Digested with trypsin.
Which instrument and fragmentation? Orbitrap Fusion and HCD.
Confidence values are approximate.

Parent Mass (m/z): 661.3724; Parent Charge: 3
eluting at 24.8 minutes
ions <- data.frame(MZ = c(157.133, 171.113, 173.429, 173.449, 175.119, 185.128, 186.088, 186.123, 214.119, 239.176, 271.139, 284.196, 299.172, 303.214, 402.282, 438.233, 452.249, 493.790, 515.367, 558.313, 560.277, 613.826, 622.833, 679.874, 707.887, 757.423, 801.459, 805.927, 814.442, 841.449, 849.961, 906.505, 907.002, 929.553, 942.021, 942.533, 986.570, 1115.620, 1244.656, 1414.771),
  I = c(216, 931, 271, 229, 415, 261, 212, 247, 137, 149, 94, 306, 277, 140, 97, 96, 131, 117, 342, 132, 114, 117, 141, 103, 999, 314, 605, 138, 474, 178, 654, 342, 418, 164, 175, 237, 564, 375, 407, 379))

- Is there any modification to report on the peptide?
  No, nothing to report.

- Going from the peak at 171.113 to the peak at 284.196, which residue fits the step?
  That is a gap of 113.083, so it matches leucine or isoleucine (L/I) (residue mass 113.084).

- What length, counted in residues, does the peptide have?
  Number of residues: 19.

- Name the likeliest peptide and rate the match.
  VALANVGLEEGKGNDLVKR (confident)

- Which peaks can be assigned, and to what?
  707.89 (y13++) | 171.11 (b2) | 849.96 (y16++) | 801.46 (y7) | 986.57 (y9) | 814.44 (y15++) | 907.00 (y17++ M+1) | 175.12 (y1) | 1244.66 (y11) | 1414.77 (y13) | 1115.62 (y10) | 515.37 (y4) | 906.51 (y17++) | 757.42 (y14++) | 284.20 (b3) | 299.17 (int(LAN)) | 185.13 (int(AL)) | 186.12 (int(GK)) | 157.13 (int(AL-CO)) | 186.09 (int(AN)) | 841.45 (y16-NH3++) | 942.02 (y18++) | 929.55 (y8) | 622.83 (y11++) | 303.21 (y2) | 805.93 (y15-NH3++) | 214.12 (int(NV)) | 558.31 (y10++) | 452.25 (b5-NH3) | 613.83 (y11-H2O++) | 493.79 (y9++) | 402.28 (y3) | 271.14 (int(NVG))

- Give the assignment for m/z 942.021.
  m/z 942.021 is assigned as y18++, that is, the last 18 residues (ALANVGLEEGKGNDLVKR), charge 2+.